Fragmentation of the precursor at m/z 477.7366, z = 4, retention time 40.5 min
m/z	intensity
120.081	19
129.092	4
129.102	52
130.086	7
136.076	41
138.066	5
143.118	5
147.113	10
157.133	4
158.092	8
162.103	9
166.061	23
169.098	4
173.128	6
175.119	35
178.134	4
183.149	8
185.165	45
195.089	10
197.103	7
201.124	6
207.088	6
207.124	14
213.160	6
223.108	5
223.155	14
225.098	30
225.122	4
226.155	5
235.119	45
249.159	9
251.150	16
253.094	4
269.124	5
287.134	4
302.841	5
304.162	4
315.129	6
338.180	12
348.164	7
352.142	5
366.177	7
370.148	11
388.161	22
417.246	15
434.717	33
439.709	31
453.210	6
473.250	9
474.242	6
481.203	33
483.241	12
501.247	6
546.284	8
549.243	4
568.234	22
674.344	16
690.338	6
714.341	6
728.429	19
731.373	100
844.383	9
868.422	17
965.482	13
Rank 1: VLYSHLDDPHGQEIER
Confidence: very strong
Alternatives: none
Chemical formula: C83H126N24O28
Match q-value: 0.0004
Neutral mass: 1906.917 Da
Peak identities: 136.076: immonium Y | 158.092: y1-NH3 | 175.119: y1 | 185.165: a2 | 213.160: b2 | 287.134: y2-NH3 | 304.162: y2 | 315.129: int(GQE) | 338.180: int(SHL) | 366.177: int(HLD) | 370.148: int(YSH-H2O) | 388.161: int(YSH) | 417.246: y3 | 434.717: y7²⁺ | 453.210: int(SHLD) | 474.242: y8-H2O²⁺ | 481.203: int(HLDD) | 483.241: y8²⁺ | 501.247: int(LYSH) | 546.284: y4 | 549.243: int(PHGQE) | 674.344: y5 | 714.341: y6-NH3 | 731.373: y6 | 868.422: y7 | 965.482: y8

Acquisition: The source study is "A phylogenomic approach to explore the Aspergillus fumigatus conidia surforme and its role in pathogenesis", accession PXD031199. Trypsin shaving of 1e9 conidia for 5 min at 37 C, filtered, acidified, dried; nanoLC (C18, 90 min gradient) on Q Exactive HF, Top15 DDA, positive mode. Experimental condition: material: conidial surface peptides (trypsin shaving); medium: potato dextrose agar. Protein digestion was performed with trypsin. Acquisition was done on Q Exactive HF.